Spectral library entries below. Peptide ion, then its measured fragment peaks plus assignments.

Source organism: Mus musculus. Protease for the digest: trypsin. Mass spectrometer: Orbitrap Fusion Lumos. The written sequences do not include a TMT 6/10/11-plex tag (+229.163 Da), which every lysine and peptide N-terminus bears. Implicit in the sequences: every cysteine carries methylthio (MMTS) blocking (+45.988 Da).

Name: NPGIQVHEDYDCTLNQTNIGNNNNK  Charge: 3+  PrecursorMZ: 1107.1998
102.055 6 Imm-E
110.071 33 Imm-H
178.324 100
228.135 7 int. QV
230.170 79 tag ion
241.082 10
243.109 6 int. NQ
259.092 6
267.109 9 int. HE
316.218 13 a1
344.213 65 b1
357.131 6
376.276 25 y1
382.136 8 int. HED
396.224 10 int. PGIQ
486.172 8
488.282 19 b7^2
490.319 20 y2
498.288 25 b3
538.806 6
552.804 20 b8^2
583.377 13 a4
604.361 26 y3
610.318 46 b9^2
611.372 28 b4
660.226 11
678.352 10
691.849 19 b10^2
701.378 7 y4-NH3
711.435 10 a5
718.406 16 y4
719.944 16
739.431 83 b5
740.357 9 b11-H2O^2
749.363 55 b11^2
815.419 7 y5-NH3
823.860 16 b12^2
825.394 6
825.896 11
832.447 14 y5
832.990 20
838.498 73 b6
838.742 16
852.378 7
856.878 7
865.378 25 b13-H2O^2
868.507 7
872.443 18 y6-NH3
874.385 9 b13^2
883.228 6
889.469 78 y6
900.454 7
975.556 16 b7
985.529 10 y7-NH3
987.946 14 b15^2
988.447 19 b15^2 isotope
1002.552 17 y7
1012.539 9
1098.584 10
1104.591 8 b8
1116.597 21 y8
1154.517 7
1217.644 15 y9
1459.739 9 y11
How sure: very strong, 99%

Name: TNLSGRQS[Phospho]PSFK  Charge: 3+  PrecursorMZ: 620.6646
178.323 3
230.170 14 tag ion
295.140 2
331.218 2 b1
376.276 15 y1
414.291 2
415.756 2
429.753 13 b6^2
445.261 3 b2
471.313 2
479.785 4
493.782 3 b7^2
502.789 1
505.318 2
515.767 2
519.288 3
519.783 2
523.344 6 y2
528.293 57 b8-H3PO4^2
530.350 2 a3
535.295 2
537.299 4
544.277 2
544.366 7
558.345 4 b3
562.376 7
563.284 2
572.361 3
575.998 2
578.674 2
582.002 13
586.823 2
587.673 2
588.005 100 prec-H3PO4^3
594.009 42
610.377 5 y3
611.330 2
614.661 4 prec-H2O^3
645.377 3 b4
661.444 5
686.403 17
689.418 2 y4-H2O
702.398 2 b5
702.876 2
707.429 37 y4
716.398 2 y11-H3PO4^2
719.425 2
766.923 3
776.449 3 y5-H3PO4
790.487 3
793.933 3
795.437 2
802.441 7
802.941 17
804.445 11
811.446 3
811.947 5
824.446 2
841.473 3 b6-NH3
851.929 2
861.524 3
904.509 2 y6-H3PO4
969.531 2 b7-NH3
975.566 3
How sure: very strong, 99%

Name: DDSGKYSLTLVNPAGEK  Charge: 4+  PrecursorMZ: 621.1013
110.071 22
120.081 13
155.081 13
178.324 9
230.170 72 tag ion
269.125 12
270.108 19
339.130 16
365.719 20 y5^2
367.125 24
376.276 100 y1
386.260 9
437.215 14
438.198 17
475.344 62
477.254 8
477.587 11
481.272 10 b5^2
486.586 16
486.920 20
498.587 9
498.921 25
499.254 27
502.249 13
505.204 15
505.319 8 y2
507.918 29
508.252 69
508.586 94
510.932 8
523.215 12
531.931 22
532.265 31
545.313 8 y3-NH3
562.340 64 y3
562.804 12 b6^2
572.361 39
572.798 9
584.778 9
606.320 16 b7^2
612.319 19
633.377 21 y4
641.321 8
642.288 17
662.861 20 b8^2
670.284 20
704.380 34 b9-H2O^2
713.385 51 b9^2
719.429 41
730.430 32 y5
739.305 14
760.922 12
761.874 7
762.375 13
765.406 8
767.302 10
769.927 37 b10^2
776.451 53
797.894 8
819.462 16 b11^2
876.482 25 b12^2
972.536 10
1087.562 12
1144.585 37
How sure: very strong, 99%

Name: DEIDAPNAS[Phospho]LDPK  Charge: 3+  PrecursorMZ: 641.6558
167.081 1
178.326 1
183.113 2
184.108 1 int. PN-CO
212.103 9 int. PN
226.155 2
230.170 6 tag ion
237.168 12 y2^2
280.129 1
283.140 3 int. APN
298.140 1
326.135 2
335.135 6
345.197 3 b1
351.679 1
352.161 7
369.177 4
376.276 12 y1
420.224 6
421.253 1 y6-H3PO4^2
437.250 2
446.244 1 a2
472.326 3
473.328 100 y2
474.240 7 b2
518.288 1
526.800 4 y8-H3PO4^2
528.264 2
528.334 1
554.262 1
559.329 1 a3
563.246 6
570.346 2 y3-H2O
580.272 5
587.323 7 b3
587.801 2
588.355 14 y3
596.312 1
596.806 6
598.340 1
603.321 2
604.350 1
605.319 3
668.318 2
678.249 1 int. PNAS[Phospho]LD
684.340 1 b4-H2O
693.682 2
694.016 3
701.348 2
701.439 2 y4
702.350 56 b4
745.393 5 a5
755.377 2 b5-H2O
770.461 2 y5-H3PO4
772.385 2
773.387 67 b5
841.497 3 y6-H3PO4
870.440 1 b6
887.466 2
955.539 2 y7-H3PO4
956.487 2 a7
984.482 8 b7
1055.519 1 b8
1124.541 5 b9-H3PO4
How sure: very strong, 99%